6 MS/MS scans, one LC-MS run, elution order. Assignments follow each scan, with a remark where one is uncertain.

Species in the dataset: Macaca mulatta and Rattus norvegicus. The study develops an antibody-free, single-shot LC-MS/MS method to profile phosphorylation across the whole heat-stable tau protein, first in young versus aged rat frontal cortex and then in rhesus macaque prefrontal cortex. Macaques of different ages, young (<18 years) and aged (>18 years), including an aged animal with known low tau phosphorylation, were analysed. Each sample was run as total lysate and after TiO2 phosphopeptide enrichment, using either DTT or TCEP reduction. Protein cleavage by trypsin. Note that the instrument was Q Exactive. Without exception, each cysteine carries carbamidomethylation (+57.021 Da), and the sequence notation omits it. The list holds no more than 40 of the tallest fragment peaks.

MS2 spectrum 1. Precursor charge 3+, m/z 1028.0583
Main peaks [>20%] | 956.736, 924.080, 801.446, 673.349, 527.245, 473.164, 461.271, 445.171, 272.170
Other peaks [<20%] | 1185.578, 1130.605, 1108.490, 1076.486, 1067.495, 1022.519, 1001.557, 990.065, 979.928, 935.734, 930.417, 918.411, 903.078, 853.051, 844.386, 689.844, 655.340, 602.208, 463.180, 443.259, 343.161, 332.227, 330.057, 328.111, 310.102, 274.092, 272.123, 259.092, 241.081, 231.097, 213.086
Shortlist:
* EES[Phospho]YES[Phospho]S[Phospho]GEHESLTM[Oxidation]ESLKPDEGKK (0.20)
* EESYES[Phospho]S[Phospho]GEHES[Phospho]LTM[Oxidation]ESLKPDEGKK (0.15)
* EES[Phospho]YES[Phospho]SGEHES[Phospho]LTM[Oxidation]ESLKPDEGKK (0.15)
* EES[Phospho]YESS[Phospho]GEHES[Phospho]LTM[Oxidation]ESLKPDEGKK (0.15)
Localization is not certain.
Matched peaks for the first candidate: 213.086 int. PD; 231.097 a2+; 241.081 b2-H2O+; 259.092 b2+; 328.111 b3-H3PO4+; 332.227 y3+; 443.259 y4-H2O+; 461.271 y4+; 527.245 int. PDEGK; 655.340 y6-H2O+; 673.349 y6+; 689.844 y12++; 801.446 y7+; 1001.557 y9+; 1130.605 y10+

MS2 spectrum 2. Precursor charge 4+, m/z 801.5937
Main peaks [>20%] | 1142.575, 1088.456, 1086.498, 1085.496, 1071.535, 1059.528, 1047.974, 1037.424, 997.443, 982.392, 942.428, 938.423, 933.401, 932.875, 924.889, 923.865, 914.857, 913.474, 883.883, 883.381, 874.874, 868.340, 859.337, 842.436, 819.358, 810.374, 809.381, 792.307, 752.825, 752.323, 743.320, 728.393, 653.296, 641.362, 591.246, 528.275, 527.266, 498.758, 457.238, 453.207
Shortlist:
* KAEGAALSNATGAVES[Phospho]TSQ[Deamidated]AGDRGSVSS[Phospho]YDR (0.35)
* KAEGAALSNATGAVESTSQAGDRGS[Phospho]VS[Phospho]SYDR selected as M+1 (0.10)
* KAEGAALSNATGAVES[Phospho]TSQAGDRGSVS[Phospho]SYDR selected as M+1 (0.05)
* KAEGAALSNATGAVESTSQAGDRGS[Phospho]VSS[Phospho]YDR selected as M+1 (0.05)
Matched peaks for the first candidate: 453.207 y3+; 457.238 b5+; 498.758 b11-H2O++; 527.266 b12-H2O++; 528.275 b6+; 641.362 b7+; 728.393 b8+; 842.436 b9+; 868.340 y16-H3PO4++; 913.474 b10+; 932.875 y17-H3PO4++; 982.392 y18-H3PO4++; 1071.535 b12+; 1088.456 y9-H2O+; 1142.575 b13+

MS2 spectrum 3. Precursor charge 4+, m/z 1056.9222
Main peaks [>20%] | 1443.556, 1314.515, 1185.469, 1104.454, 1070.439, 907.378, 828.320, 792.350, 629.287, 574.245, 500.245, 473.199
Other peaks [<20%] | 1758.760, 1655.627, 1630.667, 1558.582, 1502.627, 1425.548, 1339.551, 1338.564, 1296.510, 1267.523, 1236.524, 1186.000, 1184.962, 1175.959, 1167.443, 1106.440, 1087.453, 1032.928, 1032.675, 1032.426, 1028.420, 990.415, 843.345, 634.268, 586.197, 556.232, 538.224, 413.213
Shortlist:
* DN[Deamidated]GGKTPGDFNYAY[Phospho]QKPESTTESPDEEDYDYESHEK selected as M+1 (0.90)
Modifications: deamidation on N2 and phosphorylation on Y14 | Species: Rattus norvegicus
Matched peaks: 413.213 y3+; 473.199 b5+; 500.245 y4+; 556.232 b6-H2O+; 574.245 b6+; 586.197 int. PDEED; 629.287 y5+; 634.268 b12++; 792.350 y6+; 828.320 y13++; 843.345 b9+; 907.378 y7+; 990.415 b10+; 1032.426 b18++; 1032.928 b18++ isotope; 1070.439 y8+; 1104.454 b11+; 1106.440 b29+++; 1184.962 y20-H2O++; 1185.469 y9+; 1267.523 b12+; 1296.510 y10-H2O+; 1314.515 y10+; 1338.564 b13+; 1425.548 y11-H2O+; 1443.556 y11+; 1558.582 y12+; 1655.627 y13+

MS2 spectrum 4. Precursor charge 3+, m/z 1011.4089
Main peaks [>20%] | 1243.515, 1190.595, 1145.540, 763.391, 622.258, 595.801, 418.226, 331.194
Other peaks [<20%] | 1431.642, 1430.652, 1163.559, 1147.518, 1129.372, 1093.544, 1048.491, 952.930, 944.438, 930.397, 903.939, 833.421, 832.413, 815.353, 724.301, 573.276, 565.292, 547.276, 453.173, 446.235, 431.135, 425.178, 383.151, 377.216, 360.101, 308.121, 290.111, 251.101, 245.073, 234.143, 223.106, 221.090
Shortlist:
* GYSYFTGSS[Phospho]PPLS[Phospho]PSTPSES[Phospho]PTFSPSK (0.65)
* GYSYFTGS[Phospho]SPPLS[Phospho]PSTPSES[Phospho]PTFSPSK (0.15)
* GYSYFT[Phospho]GSSPPLS[Phospho]PSTPSES[Phospho]PTFSPSK (0.10)
Localization is not certain.
Species: Rattus norvegicus
Matched peaks for the first candidate: 221.090 b2+; 223.106 int. YS-CO; 234.143 y2+; 251.101 int. YS; 290.111 b3-H2O+; 308.121 b3+; 331.194 y3+; 418.226 y4+; 453.173 b4-H2O+; 565.292 y5+; 573.276 y11-H3PO4++; 622.258 y11++; 763.391 y7+; 832.413 y8-H3PO4+; 952.930 y18-H3PO4++; 1048.491 y10-H3PO4+; 1145.540 y11-H3PO4+; 1243.515 y11+

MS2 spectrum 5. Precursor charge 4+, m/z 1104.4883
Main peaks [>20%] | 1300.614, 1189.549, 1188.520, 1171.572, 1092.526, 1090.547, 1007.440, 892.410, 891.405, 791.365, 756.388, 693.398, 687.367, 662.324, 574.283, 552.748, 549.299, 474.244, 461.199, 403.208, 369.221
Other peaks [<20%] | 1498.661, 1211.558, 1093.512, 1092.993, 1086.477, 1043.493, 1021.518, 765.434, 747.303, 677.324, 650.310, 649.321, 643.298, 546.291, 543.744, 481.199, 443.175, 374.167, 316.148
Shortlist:
* SPFEIIS[Phospho]PPAS[Phospho]PPEMTGQRVPSAPGQES[Phospho]PVPDTESTAPMR (0.55)
* SPFEIIS[Phospho]PPAS[Phospho]PPEMTGQRVPS[Phospho]APGQESPVPDTESTAPMR (0.10)
* SPFEIIS[Phospho]PPASPPEMTGQRVPS[Phospho]APGQES[Phospho]PVPDTESTAPMR (0.05)
* SPFEIIS[Phospho]PPAS[Phospho]PPEMT[Phospho]GQRVPSAPGQESPVPDTESTAPMR (0.05)
Localization is not certain.
Matched peaks for the first candidate: 374.167 int. PFE; 403.208 y3+; 443.175 int. PDTE; 461.199 b4+; 474.244 y4+; 543.744 y10-H2O++; 546.291 a5+; 552.748 y10++; 574.283 b5+; 662.324 y6+; 687.367 b6+; 756.388 b7-H3PO4+; 791.365 y7+; 892.410 y8+; 1007.440 y9+; 1021.518 b10-H3PO4+; 1086.477 y10-H2O+; 1188.520 b11-H3PO4+; 1300.614 y12+; 1498.661 y14-H3PO4+

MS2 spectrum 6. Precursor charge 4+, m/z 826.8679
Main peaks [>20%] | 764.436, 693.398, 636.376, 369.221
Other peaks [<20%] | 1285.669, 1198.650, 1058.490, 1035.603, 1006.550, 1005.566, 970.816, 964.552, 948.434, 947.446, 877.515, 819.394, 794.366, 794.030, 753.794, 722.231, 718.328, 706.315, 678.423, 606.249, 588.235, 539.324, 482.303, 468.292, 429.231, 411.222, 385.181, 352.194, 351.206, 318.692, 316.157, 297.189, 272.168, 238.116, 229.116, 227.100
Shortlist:
* ETSS[Phospho]PAS[Phospho]PQNLQSDTPAFSYASLAGPAVPPR selected as M+1 (0.30)
* ETSS[Phospho]PASPQNLQSDT[Phospho]PAFSYASLAGPAVPPR selected as M+1 (0.10)
* ETS[Phospho]SPAS[Phospho]PQNLQSDTPAFSYASLAGPAVPPR selected as M+1 (0.05)
* ETS[Phospho]S[Phospho]PASPQNLQSDTPAFSYASLAGPAVPPR selected as M+1 (0.05)
Localization is not certain.
Matched peaks for the first candidate: 272.168 y2+; 318.692 y6++; 352.194 y3-NH3+; 369.221 y3+; 468.292 y4+; 539.324 y5+; 636.376 y6+; 693.398 y7+; 722.231 b7-H3PO4+; 764.436 y8+; 877.515 y9+; 964.552 y10+; 1035.603 y11+; 1198.650 y12+; 1285.669 y13+